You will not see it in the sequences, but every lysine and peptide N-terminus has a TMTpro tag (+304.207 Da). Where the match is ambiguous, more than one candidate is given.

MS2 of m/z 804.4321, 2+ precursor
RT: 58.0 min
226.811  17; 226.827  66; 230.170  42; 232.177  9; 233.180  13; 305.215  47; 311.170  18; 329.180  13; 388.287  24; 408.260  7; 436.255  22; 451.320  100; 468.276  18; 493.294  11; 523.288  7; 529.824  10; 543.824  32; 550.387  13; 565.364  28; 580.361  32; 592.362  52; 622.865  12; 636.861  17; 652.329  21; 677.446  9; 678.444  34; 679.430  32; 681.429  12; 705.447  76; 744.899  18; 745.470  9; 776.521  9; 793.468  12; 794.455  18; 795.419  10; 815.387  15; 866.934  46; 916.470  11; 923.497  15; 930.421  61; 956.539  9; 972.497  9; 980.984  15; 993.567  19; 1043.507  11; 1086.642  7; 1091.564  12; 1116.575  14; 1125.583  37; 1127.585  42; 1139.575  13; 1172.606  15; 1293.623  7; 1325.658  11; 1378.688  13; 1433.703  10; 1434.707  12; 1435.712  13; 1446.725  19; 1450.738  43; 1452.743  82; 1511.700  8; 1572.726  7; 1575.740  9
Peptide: MSEYDLNK [99%]
PTMs: only the fixed ones | Theoretical neutral mass: 1606.8522 Da | Bond coverage: 7 of 7 | Protein: Transglycosylase SLT domain-containing protein (Bd3073, Q6MIS5) | Location: 345-352 | Species: Bdellovibrio bacteriovorus | Precursor neutral mass: 1606.850 Da
Fragment annotation: 305.22 tag ion, 408.26 a1, 436.26 b1, 451.32 y1, 523.29 b2, 565.36 y2, 652.33 b3, 678.44 y3, 793.47 y4, 815.39 b4, 930.42 b5, 956.54 y5, 1043.51 b6, 1172.61 y7
Likely interfering peptide: YKGEWSEEDVEK (3+), giving 580.36 y2, 679.43 y3, 794.46 y4, 923.50 y5, 1086.64 b4, 1139.58 y7, 1325.66 y8

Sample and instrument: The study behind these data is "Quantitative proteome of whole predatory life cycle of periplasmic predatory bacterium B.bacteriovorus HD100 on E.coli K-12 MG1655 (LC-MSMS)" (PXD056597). Sample: Bdellovibrio bacteriovorus HD100. Recorded for this sample: strain: HD100 and K-12 MG1655; material: cell pellet; genotype: wild type; medium: Ca/HEPES buffer. Enzymatic digestion was performed using trypsin. The peptides were measured on Orbitrap Fusion Lumos.